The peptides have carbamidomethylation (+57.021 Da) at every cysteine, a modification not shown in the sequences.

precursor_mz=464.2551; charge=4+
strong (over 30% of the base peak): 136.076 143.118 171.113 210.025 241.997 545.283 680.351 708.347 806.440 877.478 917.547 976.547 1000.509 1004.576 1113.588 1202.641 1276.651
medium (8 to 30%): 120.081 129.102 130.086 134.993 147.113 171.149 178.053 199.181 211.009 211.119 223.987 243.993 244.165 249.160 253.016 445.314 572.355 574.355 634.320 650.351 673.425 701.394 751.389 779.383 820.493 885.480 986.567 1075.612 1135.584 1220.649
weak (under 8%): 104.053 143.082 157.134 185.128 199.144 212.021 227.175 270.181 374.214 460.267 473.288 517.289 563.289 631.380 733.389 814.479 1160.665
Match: ARPYGYAVVAGVDKYPK
Conf.: very strong
PTMs: none | Molecular formula: C87H132N22O23 | Share of listed intensity explained: 36% | Cleavages seen: 9 of 16 | From protein: 60S ribosomal protein L27 (ACA1_364390, L8GLJ9) | Location: 31-47 | Observed mass: 1852.991 Da
Labelled peaks: {"147.11": "y1+", "244.17": "y2+", "650.35": "y5+", "806.44": "y7+", "877.48": "y8+", "976.55": "y9+", "1075.61": "y10+", "545.28": "b5+", "708.35": "b6+", "779.38": "b7+", "129.10": "y1-H2O+", "130.09": "y1-NH3+", "211.12": "b2-NH3+", "517.29": "a5+", "680.35": "a6+", "751.39": "a7+", "270.18": "internal AVV", "136.08": "imm Y"}

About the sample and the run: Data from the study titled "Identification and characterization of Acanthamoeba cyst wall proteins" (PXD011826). In terms of species, the sample is from Acanthamoeba castellanii str. Neff. Recorded for this sample: strain: Neff; material: purified mature cyst walls. The proteins had been digested by trypsin.